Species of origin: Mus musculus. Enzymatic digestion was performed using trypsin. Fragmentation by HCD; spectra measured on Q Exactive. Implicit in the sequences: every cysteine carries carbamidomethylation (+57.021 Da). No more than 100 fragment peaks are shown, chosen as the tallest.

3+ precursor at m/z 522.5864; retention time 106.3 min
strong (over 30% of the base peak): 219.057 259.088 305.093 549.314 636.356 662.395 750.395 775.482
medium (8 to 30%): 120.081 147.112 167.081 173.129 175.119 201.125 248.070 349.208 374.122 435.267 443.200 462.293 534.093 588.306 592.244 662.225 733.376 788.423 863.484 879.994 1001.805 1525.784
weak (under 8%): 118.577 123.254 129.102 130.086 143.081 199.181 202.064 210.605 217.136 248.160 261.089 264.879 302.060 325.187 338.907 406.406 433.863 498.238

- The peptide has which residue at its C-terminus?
  R (arginine).

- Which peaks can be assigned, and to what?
  immonium F at 120.081; y1 at 175.119; b2 at 248.070; y3 at 435.267; y4 at 549.314; b6 at 662.225; y5 at 662.395; y6 at 775.482

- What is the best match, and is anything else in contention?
  SCDGNQELLNFLR
Reliability: confident
Probably mixed in: EMMLSIINSSITTK, 3+, precursor 523.28. Ions: y1 at 147.112; y2 at 248.160; b2 at 261.089; y3 at 349.208; y4 at 462.293; b5 at 592.244; y6 at 636.356; y7 at 750.395; y8 at 863.484